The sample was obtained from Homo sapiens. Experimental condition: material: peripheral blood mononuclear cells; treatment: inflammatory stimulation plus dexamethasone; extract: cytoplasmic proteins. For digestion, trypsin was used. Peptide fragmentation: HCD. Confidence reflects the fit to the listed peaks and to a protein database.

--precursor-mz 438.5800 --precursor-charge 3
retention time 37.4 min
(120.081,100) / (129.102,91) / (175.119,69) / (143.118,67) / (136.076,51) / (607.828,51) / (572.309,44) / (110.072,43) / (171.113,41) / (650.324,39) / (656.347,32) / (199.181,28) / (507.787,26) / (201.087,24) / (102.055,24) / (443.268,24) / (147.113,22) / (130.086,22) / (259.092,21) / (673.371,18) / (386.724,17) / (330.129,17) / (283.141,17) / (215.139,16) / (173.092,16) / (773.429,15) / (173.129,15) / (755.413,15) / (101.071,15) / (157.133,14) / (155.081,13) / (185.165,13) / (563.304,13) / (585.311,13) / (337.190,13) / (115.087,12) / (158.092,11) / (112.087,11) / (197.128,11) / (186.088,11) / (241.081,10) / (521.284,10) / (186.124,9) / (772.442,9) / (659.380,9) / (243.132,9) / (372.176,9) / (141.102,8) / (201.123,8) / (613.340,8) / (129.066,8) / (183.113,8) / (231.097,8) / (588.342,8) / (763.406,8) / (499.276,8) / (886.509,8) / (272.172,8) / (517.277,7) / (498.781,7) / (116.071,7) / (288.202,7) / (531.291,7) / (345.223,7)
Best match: VAEELVAAARER - probable
Mods: none
Molecular formula: C55H96N18O19
Precursor mass error: +6.3 ppm
Cleavages seen: 7 of 11
Source protein: Protein phosphatase 1F (PPM1F, P49593)
Protein's organism: Homo sapiens
Order taken from the database: A7-E11
Peak identities:
- immonium E, 102.055
- immonium R-NH3, 112.087
- a2, 143.118
- y1-NH3, 158.092
- b2, 171.113
- y1, 175.119
- internal AEE, 330.129
- y6^2, 337.190
- internal EEL, 372.176
- y7^2, 386.724
- y8^2, 443.268
- y9-H2O^2, 498.781
- y9-NH3^2, 499.276
- y9^2, 507.787
- y10-H2O^2, 563.304
- y10^2, 572.309
- y5-NH3, 585.311
- y11^2, 607.828
- y6-NH3, 656.347
- y6, 673.371
- y7-NH3, 755.413
- y7, 772.442